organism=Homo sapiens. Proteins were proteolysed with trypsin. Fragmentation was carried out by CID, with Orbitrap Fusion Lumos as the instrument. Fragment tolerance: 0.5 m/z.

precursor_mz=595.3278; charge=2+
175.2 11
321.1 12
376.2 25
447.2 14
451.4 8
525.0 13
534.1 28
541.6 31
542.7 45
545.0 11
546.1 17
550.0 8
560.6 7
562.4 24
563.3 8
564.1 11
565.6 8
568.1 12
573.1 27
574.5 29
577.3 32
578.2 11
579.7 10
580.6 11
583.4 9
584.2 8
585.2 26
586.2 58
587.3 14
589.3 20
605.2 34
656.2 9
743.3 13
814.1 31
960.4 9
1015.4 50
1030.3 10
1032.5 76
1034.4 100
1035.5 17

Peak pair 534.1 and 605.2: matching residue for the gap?
The match is alanine (A): gap 71.1, residue mass 71.0.

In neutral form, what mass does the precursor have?
Evaluating 2 × (m/z − 1.00728) gives 1188.641 Da.

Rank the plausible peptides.
(tmtpro)-AASAPPTDR [98%]

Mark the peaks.
175.2 -> y1, 376.2 -> b1, 447.2 -> b2, 534.1 -> b3, 585.2 -> y5, 586.2 -> prec-H2O++, 605.2 -> b4, 656.2 -> y6, 743.3 -> y7, 814.1 -> y8, 1015.4 -> b8